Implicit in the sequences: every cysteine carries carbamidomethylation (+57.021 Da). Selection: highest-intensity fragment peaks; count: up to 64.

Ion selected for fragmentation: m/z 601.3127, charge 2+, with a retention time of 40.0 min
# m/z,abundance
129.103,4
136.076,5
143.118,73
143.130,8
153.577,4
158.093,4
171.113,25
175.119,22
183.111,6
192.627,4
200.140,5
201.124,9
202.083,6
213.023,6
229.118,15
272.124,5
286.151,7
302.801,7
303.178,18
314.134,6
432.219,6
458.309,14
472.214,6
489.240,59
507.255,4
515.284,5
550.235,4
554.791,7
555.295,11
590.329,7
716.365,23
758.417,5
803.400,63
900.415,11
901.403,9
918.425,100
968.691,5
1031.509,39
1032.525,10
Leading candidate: GIIDSNIGEQR (prob. 0.99)
Monoisotopic mass: 1200.6099 Da | Bond coverage: 8 of 10 | From protein: Plasma membrane calcium-transporting ATPase 4 (Atp2b4, Q64542) | Location: 767-777 | Protein's organism: Rattus norvegicus | Stretches of unproven order: G1-I2, N6-I7
Peak annotations: 143.118 a2; 158.093 y1-17; 171.113 b2; 175.119 y1; 201.124 int ID-28; 202.083 int SN; 229.118 int ID; 286.151 y2-17; 303.178 y2; 432.219 y3; 472.214 y4-17; 489.240 y4; 507.255 y9-18^2; 716.365 y6; 803.400 y7; 900.415 y8-18; 901.403 y8-17; 918.425 y8; 1031.509 y9

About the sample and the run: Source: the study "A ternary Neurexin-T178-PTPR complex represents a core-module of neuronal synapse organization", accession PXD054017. Species in the dataset: Mus musculus and Rattus norvegicus. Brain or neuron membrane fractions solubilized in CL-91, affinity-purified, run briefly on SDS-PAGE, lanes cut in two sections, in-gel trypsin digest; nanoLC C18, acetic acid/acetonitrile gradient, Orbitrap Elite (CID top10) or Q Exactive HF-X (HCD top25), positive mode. Conditions of this sample: genotype: T178B knockdown (shRNA); treatment: affinity purification with anti-PTPRS; method: Q Exactive HF-X, HCD top25. The proteins underwent trypsin digestion.